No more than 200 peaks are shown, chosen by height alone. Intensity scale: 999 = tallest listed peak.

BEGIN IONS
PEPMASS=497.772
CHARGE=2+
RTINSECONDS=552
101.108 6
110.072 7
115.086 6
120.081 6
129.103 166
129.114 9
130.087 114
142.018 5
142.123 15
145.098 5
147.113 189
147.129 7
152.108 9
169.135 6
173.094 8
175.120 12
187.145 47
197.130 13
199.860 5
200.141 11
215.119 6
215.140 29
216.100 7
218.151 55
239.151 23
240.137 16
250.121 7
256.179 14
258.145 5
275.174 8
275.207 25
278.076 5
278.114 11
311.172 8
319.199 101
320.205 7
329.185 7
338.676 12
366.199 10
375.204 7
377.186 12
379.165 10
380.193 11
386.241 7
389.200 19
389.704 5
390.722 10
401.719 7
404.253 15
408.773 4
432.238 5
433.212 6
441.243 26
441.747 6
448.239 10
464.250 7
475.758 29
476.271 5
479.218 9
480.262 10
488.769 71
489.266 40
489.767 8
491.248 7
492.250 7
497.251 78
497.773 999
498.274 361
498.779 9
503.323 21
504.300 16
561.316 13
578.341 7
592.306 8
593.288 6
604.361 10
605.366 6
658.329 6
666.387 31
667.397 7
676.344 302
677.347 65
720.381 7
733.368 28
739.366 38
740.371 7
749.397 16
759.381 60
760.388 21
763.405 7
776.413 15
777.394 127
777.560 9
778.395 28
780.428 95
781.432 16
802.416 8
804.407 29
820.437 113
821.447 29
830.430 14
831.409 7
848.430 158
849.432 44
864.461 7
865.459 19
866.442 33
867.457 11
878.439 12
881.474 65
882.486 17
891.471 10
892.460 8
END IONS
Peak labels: y1 147.113, y2 218.151, y3 319.199, y5 491.248, y7 739.366, y8^2 448.239, b2 256.179, b4 504.300, b5 561.316, b6 676.344, b6^2 338.676, b7 777.394, b7^2 389.200, b8 848.430, y1-18 129.103, y1-17 130.087, y2-18 200.141, y8-17 878.439, b2-17 239.151, b6-18 658.329, b7-18 759.381, b7-18^2 380.193, b8-17 831.409, a7 749.397, a8 820.437, precursor-18^2 488.769, precursor^2 497.773, TA-28 internal 145.098, TA internal 173.094, immonium K 101.108, immonium F 120.081, immonium R 129.114, y3 M+1 320.205, b7^2 M+1 389.704, precursor-18^2 M+1 489.266, precursor-18^2 M+2 489.767, precursor^2 M+1 498.274, precursor^2 M+2 498.779, b6 M+1 677.347, y7 M+1 740.371, b7-18 M+1 760.388, b7 M+1 778.395, a8 M+1 821.447, b8 M+1 849.432
Sequences that fit:
  VRFTGDTAK [very strong, 99%]
Mods: none
Molecular formula: C43H71N13O14
Matched intensity: 76%
Bonds covered: 7 of 8
Protein match: A-type ATP synthase subunit B (atpB, Q6LYE6)
Protein positions: 75-83
Precursor neutral mass: 993.529 Da
Further peaks fit a co-eluting peptide: LTNYVEKK/2 at m/z 497.78, with b2 215.140, y2 275.207, b3 329.185, y3 404.253, b4 492.250, y4 503.323, y5 666.387, y6 780.428, y7 881.474

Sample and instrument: Species listed for the study: Nitratidesulfovibrio vulgaris str. Hildenborough and Methanococcus maripaludis S2. Experimental condition: material: whole cells; medium: CCMA medium, anaerobic, 37 °C; time: stationary phase. Digestion: trypsin. MS/MS on Orbitrap Exploris 480, fragmentation by HCD.